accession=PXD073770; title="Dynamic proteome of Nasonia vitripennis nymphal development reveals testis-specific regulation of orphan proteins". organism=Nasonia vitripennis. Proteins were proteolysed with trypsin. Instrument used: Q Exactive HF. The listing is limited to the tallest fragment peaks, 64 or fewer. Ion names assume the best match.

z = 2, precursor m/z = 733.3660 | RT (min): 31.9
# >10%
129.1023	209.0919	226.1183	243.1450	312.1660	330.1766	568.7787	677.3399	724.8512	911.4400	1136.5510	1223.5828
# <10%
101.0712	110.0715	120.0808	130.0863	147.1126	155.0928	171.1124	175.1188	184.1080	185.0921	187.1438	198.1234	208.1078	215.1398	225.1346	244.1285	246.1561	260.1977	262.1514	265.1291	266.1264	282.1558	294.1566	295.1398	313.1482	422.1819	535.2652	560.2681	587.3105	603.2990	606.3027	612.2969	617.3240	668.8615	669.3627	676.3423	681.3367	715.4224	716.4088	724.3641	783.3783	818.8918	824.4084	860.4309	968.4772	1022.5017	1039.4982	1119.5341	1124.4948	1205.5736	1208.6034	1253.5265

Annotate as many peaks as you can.
175.1188 y1 | 262.1514 y2 | 422.1819 y3 | 535.2652 y4 | 606.3027 y5 | 677.3399 y6 | 824.4084 y7 | 911.4400 y8 | 1039.4982 y9 | 1136.5510 y10 | 568.7787 y10²⁺ | 1223.5828 y11 | 612.2969 y11²⁺ | 676.3423 y12²⁺ | 243.1450 b2 | 330.1766 b3 | 860.4309 b8 | 1119.5341 y10-NH3 | 560.2681 y10-NH3²⁺ | 1205.5736 y11-H2O | 225.1346 b2-H2O | 226.1183 b2-NH3 | 312.1660 b3-H2O | 313.1482 b3-NH3 | 724.3641 precursor-H2O²⁺ | 724.8512 precursor-NH3²⁺ | 185.0921 int. SP | 101.0712 immonium Q | 120.0808 immonium F

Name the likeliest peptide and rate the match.
NKSPQSFAALC[+57.0215]SR - 0.99

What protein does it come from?
Mitochondrial hydrogen-transporting ATP synthase coupling factor F (LOC100114299, B5U218), residues 47 to 59 (shared; other genes: 1).

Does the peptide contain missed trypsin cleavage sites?
The enzyme failed to cut after K2, giving a count of 1.

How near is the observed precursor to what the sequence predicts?
Calculated m/z 733.3644 implies an error of +2.1 ppm.

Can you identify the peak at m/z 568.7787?
The ion y10²⁺ accounts for m/z 568.7787: the last 10 residues (PQSFAALCSR), charge 2+.